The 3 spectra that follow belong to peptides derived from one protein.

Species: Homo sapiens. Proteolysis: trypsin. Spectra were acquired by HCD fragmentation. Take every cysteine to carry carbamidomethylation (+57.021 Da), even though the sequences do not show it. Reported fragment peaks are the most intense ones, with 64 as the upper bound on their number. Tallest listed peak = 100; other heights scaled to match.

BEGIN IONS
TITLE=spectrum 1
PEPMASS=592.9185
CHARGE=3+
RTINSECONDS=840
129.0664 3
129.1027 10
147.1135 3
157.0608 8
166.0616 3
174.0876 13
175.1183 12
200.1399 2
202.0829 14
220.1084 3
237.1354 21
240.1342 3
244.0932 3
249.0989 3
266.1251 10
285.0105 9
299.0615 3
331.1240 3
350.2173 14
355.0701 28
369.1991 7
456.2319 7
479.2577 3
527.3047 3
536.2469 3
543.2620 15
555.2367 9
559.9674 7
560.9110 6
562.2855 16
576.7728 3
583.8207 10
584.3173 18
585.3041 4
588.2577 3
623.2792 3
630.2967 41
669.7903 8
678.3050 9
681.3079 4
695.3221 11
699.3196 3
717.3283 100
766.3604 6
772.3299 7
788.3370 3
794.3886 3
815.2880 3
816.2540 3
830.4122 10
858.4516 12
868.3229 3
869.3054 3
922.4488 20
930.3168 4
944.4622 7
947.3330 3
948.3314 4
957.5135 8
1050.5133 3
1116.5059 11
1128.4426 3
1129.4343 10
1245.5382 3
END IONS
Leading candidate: NSSDQEGN[Deamidated]NISSSSGHR
Confidence: probable, 90%
Other contenders: NSSDQEGNN[Deamidated]ISSSSGHR - outside chance, 10%
Too few site-determining ions to place the modification firmly.
Interpreted peaks (best match):
y7+: 717.3283
y6+: 630.2967
y5+: 543.2620
b2+: 202.0829
a2+: 174.0876
y1+: 175.1183
y11+: 1116.5059
y8+: 830.4122
b11-H2O+: 1129.4343
y13-H2O++: 678.3050
y4+: 456.2319
y9+: 944.4622
y3+: 369.1991
b9-NH3+: 930.3168
y12++: 623.2792
y4-NH3++: 220.1084
y15++: 788.3370
y7-H2O+: 699.3196
b8-H2O+: 815.2880
b9+: 947.3330
int(SDQ): 331.1240
y12+: 1245.5382
int(DQ): 244.0932

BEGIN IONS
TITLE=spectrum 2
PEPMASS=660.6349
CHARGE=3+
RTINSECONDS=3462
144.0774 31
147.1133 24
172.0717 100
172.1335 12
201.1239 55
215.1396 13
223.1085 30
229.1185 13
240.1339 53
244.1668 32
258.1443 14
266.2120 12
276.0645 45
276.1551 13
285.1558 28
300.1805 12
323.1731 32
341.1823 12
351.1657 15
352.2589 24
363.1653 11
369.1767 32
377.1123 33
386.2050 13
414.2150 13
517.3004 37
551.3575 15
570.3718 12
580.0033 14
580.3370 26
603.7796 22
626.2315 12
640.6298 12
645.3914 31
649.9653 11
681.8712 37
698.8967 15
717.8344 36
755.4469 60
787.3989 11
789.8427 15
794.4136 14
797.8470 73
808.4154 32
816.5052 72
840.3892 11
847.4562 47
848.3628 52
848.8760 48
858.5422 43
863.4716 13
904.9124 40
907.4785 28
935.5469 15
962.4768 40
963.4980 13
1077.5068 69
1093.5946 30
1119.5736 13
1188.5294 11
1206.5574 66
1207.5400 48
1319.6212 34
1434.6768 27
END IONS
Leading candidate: [Carbamyl]-QLTCDLEDDSDKLQEK
Confidence: secure, 99%
Interpreted peaks:
b1+: 172.0717
y13++: 797.8470
y9+: 1077.5068
y10+: 1206.5574
int(DL-CO): 201.1239
y14++: 848.3628
y7+: 847.4562
int(CD): 276.0645
y15++: 904.9124
y8+: 962.4768
y4+: 517.3004
y12++: 717.8344
y11+: 1319.6212
int(TCD): 377.1123
b3-NH3+: 369.1767
y5+: 645.3914
a1+: 144.0774
b2+: 285.1558
y12+: 1434.6768
y1+: 147.1133
y10++: 603.7796
y2-H2O+: 258.1443
int(DL): 229.1185
y2+: 276.1551
b3+: 386.2050
int(LT): 215.1396
y10-H2O+: 1188.5294

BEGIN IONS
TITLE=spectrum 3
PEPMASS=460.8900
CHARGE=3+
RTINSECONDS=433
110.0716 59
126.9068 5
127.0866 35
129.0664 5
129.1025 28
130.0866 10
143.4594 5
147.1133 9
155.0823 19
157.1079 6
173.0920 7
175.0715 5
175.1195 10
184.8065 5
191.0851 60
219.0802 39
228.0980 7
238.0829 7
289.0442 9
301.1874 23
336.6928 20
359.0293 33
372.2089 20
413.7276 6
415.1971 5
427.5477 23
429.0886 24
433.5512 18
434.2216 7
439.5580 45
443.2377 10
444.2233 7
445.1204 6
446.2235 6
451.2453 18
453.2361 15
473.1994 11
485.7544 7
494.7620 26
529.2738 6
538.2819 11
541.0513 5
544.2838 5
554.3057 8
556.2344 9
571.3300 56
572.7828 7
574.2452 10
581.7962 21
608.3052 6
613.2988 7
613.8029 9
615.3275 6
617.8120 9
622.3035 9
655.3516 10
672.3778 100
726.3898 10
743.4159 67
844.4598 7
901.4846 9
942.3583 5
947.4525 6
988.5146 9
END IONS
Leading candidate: M[Oxidation]ASSSGTATNRPGK
Confidence: secure, 99%
Interpreted peaks:
y6+: 672.3778
y7+: 743.4159
a2+: 191.0851
y5+: 571.3300
p-CH4SO+++: 439.5580
b2+: 219.0802
y1-H2O+: 129.1025
y10++: 494.7620
y3+: 301.1874
y12++: 581.7962
y6++: 336.6928
y7++: 372.2089
b2-CH4SO+: 155.0823
y9++: 451.2453
b6-CH4SO+: 473.1994
y11++: 538.2819
b7-CH4SO+: 574.2452
y6-NH3+: 655.3516
y1-NH3+: 130.0866
y7-NH3+: 726.3898
int(ATNR): 443.2377
y9+: 901.4846
y10+: 988.5146
y1+: 147.1133
y5-NH3+: 554.3057
y8+: 844.4598
y10-H2O++: 485.7544
int(TA): 173.0920
y12-H2O++: 572.7828
y11-H2O++: 529.2738
y13-H2O++: 608.3052
y8-H2O++: 413.7276
int(SS): 175.0715

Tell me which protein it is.
MAX gene-associated protein (MGA, Q8IWI9).